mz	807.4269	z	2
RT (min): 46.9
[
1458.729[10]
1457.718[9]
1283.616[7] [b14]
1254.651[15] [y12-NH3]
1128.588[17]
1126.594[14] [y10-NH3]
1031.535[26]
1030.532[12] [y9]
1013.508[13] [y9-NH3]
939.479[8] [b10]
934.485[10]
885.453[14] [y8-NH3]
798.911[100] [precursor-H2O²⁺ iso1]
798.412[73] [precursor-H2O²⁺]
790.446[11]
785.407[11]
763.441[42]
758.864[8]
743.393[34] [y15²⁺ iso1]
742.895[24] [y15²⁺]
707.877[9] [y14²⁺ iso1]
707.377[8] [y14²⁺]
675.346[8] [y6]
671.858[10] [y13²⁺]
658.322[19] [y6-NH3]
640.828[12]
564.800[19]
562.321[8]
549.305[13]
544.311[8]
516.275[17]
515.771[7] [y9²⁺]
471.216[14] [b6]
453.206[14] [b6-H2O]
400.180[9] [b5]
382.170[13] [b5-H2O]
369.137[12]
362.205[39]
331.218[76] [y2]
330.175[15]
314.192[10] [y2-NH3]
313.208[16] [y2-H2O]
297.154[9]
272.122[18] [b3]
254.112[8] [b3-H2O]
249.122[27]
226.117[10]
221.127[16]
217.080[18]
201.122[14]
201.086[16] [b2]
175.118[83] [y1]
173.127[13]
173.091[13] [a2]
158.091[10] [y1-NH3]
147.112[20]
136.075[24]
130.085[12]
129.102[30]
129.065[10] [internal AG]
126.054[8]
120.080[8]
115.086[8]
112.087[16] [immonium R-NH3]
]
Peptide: EAAAGALQNITAGDRR
Assignment confidence: fairly high, 90%
Modifications: none
Calculated monoisotopic mass: 1612.8281 Da
Precursor error: +6.9 ppm
Organism: Sparus aurata
Measured neutral mass: 1612.839 Da
Order not shown by the fragments: A4-G5, Q8-I10, T11-D14

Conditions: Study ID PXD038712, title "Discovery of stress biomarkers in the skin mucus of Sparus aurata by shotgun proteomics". The specimen is from Sparus aurata. Sample conditions: material: skin mucus; treatment: hypoxia. For digestion, trypsin was used. Acquisition instrument: Q Exactive.